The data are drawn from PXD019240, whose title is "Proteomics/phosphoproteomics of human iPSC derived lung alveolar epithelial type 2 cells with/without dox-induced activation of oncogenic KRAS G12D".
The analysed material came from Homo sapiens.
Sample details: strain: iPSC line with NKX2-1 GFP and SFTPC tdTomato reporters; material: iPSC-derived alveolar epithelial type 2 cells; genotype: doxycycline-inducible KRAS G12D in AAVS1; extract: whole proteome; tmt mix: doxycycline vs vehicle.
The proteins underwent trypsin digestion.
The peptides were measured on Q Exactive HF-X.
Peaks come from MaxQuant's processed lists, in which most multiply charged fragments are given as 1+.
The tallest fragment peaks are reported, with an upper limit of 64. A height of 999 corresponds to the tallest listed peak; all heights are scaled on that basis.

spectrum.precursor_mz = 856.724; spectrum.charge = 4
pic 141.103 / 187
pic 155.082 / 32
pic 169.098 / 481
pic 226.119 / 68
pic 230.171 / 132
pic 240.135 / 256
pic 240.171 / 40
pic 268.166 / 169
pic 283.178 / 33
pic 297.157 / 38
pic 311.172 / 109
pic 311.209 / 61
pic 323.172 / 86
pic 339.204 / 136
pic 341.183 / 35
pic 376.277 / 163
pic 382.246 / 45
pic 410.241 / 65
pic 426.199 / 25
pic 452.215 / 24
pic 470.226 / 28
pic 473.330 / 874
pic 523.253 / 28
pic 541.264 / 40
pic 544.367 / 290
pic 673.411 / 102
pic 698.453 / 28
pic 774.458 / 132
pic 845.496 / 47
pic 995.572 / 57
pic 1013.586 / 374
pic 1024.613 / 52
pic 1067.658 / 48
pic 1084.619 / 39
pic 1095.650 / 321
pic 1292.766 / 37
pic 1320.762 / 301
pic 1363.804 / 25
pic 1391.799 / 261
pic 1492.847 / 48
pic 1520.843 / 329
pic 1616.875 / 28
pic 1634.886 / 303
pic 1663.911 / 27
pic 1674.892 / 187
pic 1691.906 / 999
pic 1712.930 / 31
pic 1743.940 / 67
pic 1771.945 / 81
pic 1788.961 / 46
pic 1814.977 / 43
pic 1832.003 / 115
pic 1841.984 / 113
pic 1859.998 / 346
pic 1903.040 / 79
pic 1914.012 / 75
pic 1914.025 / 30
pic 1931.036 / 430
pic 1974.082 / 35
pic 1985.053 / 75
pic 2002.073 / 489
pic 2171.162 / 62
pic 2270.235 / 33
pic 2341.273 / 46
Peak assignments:
ion	m/z
y1	376.277
y2	473.330
y3	544.367
y4	673.411
y5	774.458
y6	845.496
y8	1013.586
y9	1084.619
b4	698.453
b8	1024.613
b9	1095.650
b11	1320.762
b12	1391.799
b13	1520.843
b14	1634.886
b15	1691.906
b16	1788.961
b17	1859.998
b18	1931.036
b19	2002.073
y8-H2O	995.572
b14-H2O	1616.875
b15-NH3	1674.892
b16-NH3	1771.945
b17-H2O	1841.984
b18-NH3	1914.012
b19-NH3	1985.053
a9	1067.658
a11	1292.766
a12	1363.804
a13	1492.847
a15	1663.911
a17	1832.003
a18	1903.040
a19	1974.082
int AP-CO	141.103
int GP	155.082
int AP	169.098
int PQ	226.119
int AAP	240.135
int PAV	268.166
int APQ	297.157
int AAAP	311.172
int APAV	339.204
int PAAT	341.183
int PAVAA	410.241
int PQAE	426.199
int PAATE	470.226
int PAATEA	541.264
tag ion	230.171
Top hit: (tmt)-ALQRPSAAAPQAENGPAAAPAVAAPAATEAPK(tmt)
Reliability: very high
Other possibilities: none
Chemical formula: C144[13C]8H249N41[15N]2O46; Calculated mass: 3422.8676 Da; Explained intensity: 93%; Backbone bonds with an ion: 20 of 31; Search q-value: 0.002; Precursor neutral mass: 3422.867 Da; Residues whose order the peaks leave open: A1-R4, P5-A8, P10-Q11, P20-A23, P25-A26